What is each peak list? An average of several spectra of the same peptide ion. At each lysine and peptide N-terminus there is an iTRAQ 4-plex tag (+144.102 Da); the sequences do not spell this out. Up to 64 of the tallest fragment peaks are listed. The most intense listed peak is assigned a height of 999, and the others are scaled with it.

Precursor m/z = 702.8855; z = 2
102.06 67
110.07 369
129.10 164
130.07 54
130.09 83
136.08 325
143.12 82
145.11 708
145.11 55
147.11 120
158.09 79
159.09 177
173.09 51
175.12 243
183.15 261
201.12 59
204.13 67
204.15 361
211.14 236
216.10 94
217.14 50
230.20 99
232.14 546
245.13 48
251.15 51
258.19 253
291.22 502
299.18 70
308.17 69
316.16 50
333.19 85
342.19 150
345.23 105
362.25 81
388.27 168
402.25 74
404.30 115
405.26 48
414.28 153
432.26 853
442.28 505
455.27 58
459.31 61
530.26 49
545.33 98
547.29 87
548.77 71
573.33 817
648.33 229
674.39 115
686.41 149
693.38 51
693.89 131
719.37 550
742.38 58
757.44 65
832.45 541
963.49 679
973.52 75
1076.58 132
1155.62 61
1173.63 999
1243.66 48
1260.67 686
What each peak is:
- 175.12: y_1 +R
- 333.19: y_3 +AS
- 432.26: y_4 +V
- 547.29: y_5 +D
- 648.33: y_6 +T
- 719.37: y_7 +A
- 832.45: y_8 +I
- 963.49: y_9 +M
- 1076.58: y_10 +I
- 1173.63: y_11 +P
- 232.14: b_1 +S
- 442.28: b_3 +PI
- 573.33: b_4 +M
- 686.41: b_5 +I
- 757.44: b_6 +A
- 973.52: b_8 +TD
- 158.09: y_1-NH3
- 245.13: y_2-NH3
- 316.16: y_3-NH3
- 530.26: y_5-NH3
- 1155.62: y_11-H2O
- 204.15: a_1
- 414.28: a_3
- 545.33: a_4
- 693.89: p-H2O^2
- 173.09: internal AT
- 183.15: internal PI-CO
- 211.14: internal PI
- 342.19: internal PIM
- 455.27: internal PIMI
- 145.11: tag ion
ID: SPIMIATDVASR, probability 99%
Modifications: only the fixed ones | Elemental formula: C57[13C]3H105N16[15N]O19S | Theoretical neutral mass: 1403.7564 Da | Explained intensity: 67% | Cleavages seen: 10 of 11 | Residues the ladder does not order: A10-S11

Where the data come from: The specimen is from Plasmodium falciparum. MS2 fragmentation method: HCD.